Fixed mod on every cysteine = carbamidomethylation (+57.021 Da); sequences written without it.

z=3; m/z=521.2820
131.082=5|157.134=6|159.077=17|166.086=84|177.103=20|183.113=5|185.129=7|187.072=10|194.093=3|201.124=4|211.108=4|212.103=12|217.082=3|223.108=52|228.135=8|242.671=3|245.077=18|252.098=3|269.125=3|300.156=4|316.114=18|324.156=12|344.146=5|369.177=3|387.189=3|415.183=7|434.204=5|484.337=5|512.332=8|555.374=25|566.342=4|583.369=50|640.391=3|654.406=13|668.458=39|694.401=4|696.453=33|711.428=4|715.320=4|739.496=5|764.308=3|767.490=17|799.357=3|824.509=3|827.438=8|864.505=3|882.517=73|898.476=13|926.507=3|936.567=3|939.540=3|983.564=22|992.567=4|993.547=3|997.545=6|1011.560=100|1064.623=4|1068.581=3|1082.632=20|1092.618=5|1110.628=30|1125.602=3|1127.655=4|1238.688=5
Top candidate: KRGGLAIADEVQTGF
Assignment confidence: near certain
Modifications: none
Chemical formula: C68H112N20O22
Error: -1.2 ppm
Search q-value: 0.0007
From protein: Alanine--glyoxylate aminotransferase 2, mitochondrial (CELE_T09B4.8, O02158)
Residues: 252-266
Matched peaks:
166.086,y1
223.108,y2
324.156,y3
512.332,b5
583.369,b6
696.453,b7
767.490,b8
882.517,b9
1011.560,b10
1110.628,b11
1238.688,b12
434.204,y4-H2O
566.342,b6-NH3
864.505,b9-H2O
993.547,b10-H2O
1092.618,b11-H2O
484.337,a5
555.374,a6
668.458,a7
739.496,a8
983.564,a10
1082.632,a11
131.082,internal TG-CO
157.134,internal LA-CO
159.077,internal TG
185.129,internal LA
187.072,internal AD
217.082,internal DE-CO
228.135,internal VQ
245.077,internal DE
300.156,internal IAD
316.114,internal ADE
344.146,internal DEV
415.183,internal ADEV

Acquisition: Sample organism: Caenorhabditis elegans. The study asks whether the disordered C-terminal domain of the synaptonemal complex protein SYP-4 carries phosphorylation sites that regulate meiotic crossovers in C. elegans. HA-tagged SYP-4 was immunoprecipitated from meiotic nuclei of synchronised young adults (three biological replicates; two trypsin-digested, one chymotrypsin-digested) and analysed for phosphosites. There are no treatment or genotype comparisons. Sample conditions: strain: syp-4::ha(ie29); gfp::cosa-1(meIs8); genotype: HA-tagged SYP-4, GFP-tagged COSA-1; material: meiotic nuclei from germline; time: young adult (48 hours after L1); medium: peptone-enriched nematode growth medium with E. coli OP50; treatment: bait: anti-HA antibody (SYP-4::HA); extract: anti-HA immunoprecipitation, in-gel digestion. Digestion enzyme: chymotrypsin.